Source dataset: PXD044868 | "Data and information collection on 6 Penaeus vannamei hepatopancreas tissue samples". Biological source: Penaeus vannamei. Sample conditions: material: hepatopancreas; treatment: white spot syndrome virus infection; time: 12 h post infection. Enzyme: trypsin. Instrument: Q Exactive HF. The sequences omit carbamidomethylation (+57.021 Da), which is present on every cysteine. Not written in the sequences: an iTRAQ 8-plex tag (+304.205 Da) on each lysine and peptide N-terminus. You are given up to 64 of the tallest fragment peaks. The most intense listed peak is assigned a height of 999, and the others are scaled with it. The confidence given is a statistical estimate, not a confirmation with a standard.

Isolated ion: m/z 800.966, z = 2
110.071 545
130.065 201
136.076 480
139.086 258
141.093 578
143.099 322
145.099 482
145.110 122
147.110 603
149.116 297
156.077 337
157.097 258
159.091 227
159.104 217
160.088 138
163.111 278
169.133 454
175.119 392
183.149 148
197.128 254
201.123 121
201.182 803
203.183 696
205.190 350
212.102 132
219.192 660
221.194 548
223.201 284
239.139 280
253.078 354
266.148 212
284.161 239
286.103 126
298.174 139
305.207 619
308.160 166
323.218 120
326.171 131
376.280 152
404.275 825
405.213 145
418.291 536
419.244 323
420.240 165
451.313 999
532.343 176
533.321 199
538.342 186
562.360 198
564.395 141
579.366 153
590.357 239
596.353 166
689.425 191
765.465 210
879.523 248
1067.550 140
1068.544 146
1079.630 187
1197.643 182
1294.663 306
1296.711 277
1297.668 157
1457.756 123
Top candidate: VWVFADQK [probable]
Cleavage: one end was not made by the enzyme
What each peak is:
110.071 545 none
130.065 201 none
136.076 480 none
139.086 258 none
141.093 578 none
143.099 322 none
145.099 482 none
145.110 122 none
147.110 603 none
149.116 297 none
156.077 337 none
157.097 258 none
159.091 227 imm(W)
159.104 217 none
160.088 138 none
163.111 278 none
169.133 454 none
175.119 392 none
183.149 148 none
197.128 254 none
201.123 121 none
201.182 803 none
203.183 696 none
205.190 350 none
212.102 132 none
219.192 660 none
221.194 548 none
223.201 284 none
239.139 280 none
253.078 354 none
266.148 212 none
284.161 239 none
286.103 126 none
298.174 139 none
305.207 619 intact tag
308.160 166 none
323.218 120 none
326.171 131 none
376.280 152 a1
404.275 825 b1
405.213 145 none
418.291 536 none
419.244 323 none
420.240 165 none
451.313 999 y1
532.343 176 none
533.321 199 none
538.342 186 none
562.360 198 a2
564.395 141 none
579.366 153 y2
590.357 239 b2
596.353 166 none
689.425 191 b3
765.465 210 none
879.523 248 none
1067.550 140 none
1068.544 146 none
1079.630 187 none
1197.643 182 y7
1294.663 306 none
1296.711 277 none
1297.668 157 none
1457.756 123 none